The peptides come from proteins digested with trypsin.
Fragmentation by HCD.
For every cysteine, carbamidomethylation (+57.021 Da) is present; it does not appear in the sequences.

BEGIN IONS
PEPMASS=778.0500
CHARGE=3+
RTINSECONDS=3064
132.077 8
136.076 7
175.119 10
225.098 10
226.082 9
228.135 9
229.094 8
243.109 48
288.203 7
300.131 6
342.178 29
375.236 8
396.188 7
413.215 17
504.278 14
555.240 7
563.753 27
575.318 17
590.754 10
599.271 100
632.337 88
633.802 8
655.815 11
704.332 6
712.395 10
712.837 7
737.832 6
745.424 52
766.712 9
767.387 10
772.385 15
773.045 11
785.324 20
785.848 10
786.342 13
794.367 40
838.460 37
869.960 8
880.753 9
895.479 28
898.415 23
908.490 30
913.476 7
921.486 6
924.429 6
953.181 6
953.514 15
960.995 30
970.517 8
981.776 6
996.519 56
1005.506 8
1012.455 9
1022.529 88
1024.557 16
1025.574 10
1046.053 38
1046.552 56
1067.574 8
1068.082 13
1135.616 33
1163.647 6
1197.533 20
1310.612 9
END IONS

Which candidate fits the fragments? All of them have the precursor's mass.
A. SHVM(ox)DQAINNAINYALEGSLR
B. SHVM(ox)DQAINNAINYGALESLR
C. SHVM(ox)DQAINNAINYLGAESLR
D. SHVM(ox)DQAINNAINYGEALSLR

C = SHVM(ox)DQAINNAINYLGAESLR.

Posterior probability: 99%
Assigned peaks: 175.119 y1, 288.203 y2, 375.236 y3, 504.278 y4, 575.318 y5, 632.337 y6, 745.424 y7, 908.490 y8, 1022.529 y9, 1135.616 y10, 225.098 b2, 785.324 b7, 898.415 b8, 1012.455 b9, 563.753 b10^2, 1197.533 b11, 599.271 b11^2, 1310.612 b12, 655.815 b12^2, 712.837 b13^2, 794.367 b14^2, 1005.506 y9-NH3, 555.240 b10-NH3^2, 590.754 b11-NH3^2, 785.848 b14-NH3^2, 772.385 precursor-NH3^3, 228.135 int IN, 229.094 int NN, 300.131 int NNA, 342.178 int INN, 413.215 int AINN, 136.076 imm. Y